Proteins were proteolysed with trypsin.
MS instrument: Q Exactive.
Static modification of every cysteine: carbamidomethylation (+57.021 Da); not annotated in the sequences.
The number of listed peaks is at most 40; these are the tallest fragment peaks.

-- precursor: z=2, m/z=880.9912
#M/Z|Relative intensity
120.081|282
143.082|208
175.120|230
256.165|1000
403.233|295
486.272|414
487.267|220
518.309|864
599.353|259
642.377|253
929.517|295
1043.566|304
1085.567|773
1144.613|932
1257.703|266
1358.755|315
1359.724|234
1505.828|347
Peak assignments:
ion	m/z
y1 +R	175.120
y4 +PFV	518.309
y8	929.517
y9 +N	1043.566
y10 +T	1144.613
y11 +L	1257.703
y12 +T	1358.755
y13 +F	1505.828
b1 +(+43.01)-V	143.082
b2 +I	256.165
b3 +F	403.233
b4-H2O	486.272
b5-H2O	599.353
immonium F	120.081
Proposed peptide: (+43.01)-VIFTLTNGPEKPFVR - highly likely
Calculated monoisotopic mass: 1759.9621 Da
Precursor mass error: +3.3 ppm
Explained intensity: 80%
Bond coverage: 9 of 14
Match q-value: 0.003
From protein: glutamate--tRNA ligase (SHCRBa_185_C01_R_10, A0A059Q371)
Measured neutral mass: 1759.968 Da
Residues the ladder does not order: G8-K11, P12-V14